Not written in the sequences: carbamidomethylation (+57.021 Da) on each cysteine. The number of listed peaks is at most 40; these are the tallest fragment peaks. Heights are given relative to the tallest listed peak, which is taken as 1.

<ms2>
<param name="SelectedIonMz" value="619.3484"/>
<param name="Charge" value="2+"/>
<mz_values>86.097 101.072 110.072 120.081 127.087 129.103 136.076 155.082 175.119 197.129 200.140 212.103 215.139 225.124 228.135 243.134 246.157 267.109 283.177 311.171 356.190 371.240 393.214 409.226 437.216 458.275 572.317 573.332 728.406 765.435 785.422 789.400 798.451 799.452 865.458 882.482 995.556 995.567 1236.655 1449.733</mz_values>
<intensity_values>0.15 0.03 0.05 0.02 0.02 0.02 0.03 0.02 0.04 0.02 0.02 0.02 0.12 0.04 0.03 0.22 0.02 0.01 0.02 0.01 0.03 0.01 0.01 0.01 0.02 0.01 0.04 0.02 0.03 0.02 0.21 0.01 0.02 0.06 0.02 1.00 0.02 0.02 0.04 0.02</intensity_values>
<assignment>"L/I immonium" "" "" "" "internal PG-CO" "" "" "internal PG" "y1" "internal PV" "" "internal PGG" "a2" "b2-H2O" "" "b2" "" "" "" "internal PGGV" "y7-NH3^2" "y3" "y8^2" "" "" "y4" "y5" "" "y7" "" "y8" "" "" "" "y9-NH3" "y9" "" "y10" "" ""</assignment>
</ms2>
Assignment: ELIPGGVNSPVR - confident, 99%
Chemical formula: C54H92N16O17 | Precursor mass error: -0.3 ppm | Matched intensity: 81% | Bond coverage: 8 of 11 | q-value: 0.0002 | Protein match: Glutamate-1-semialdehyde 2,1-aminomutase (hemL, A0AAW6S8Y5) | Protein positions: 13-24 | Taxon: Enterobacter cloacae | Precursor neutral mass: 1236.682 Da | Residues the ladder does not order: E1-L2, G6-V7, P10-V11

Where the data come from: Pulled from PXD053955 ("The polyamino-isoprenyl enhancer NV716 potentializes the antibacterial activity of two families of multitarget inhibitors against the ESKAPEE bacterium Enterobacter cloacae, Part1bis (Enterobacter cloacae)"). The sample derives from Enterobacter cloacae. Recorded for this sample: strain: ATCC 23355; material: cell lysate; extract: streptavidin enrichment of click-labelled proteins. Protease for the digest: trypsin. Data were collected on Q Exactive Plus. Fragment peaks have been charge-reduced to 1+ wherever their charge could be determined.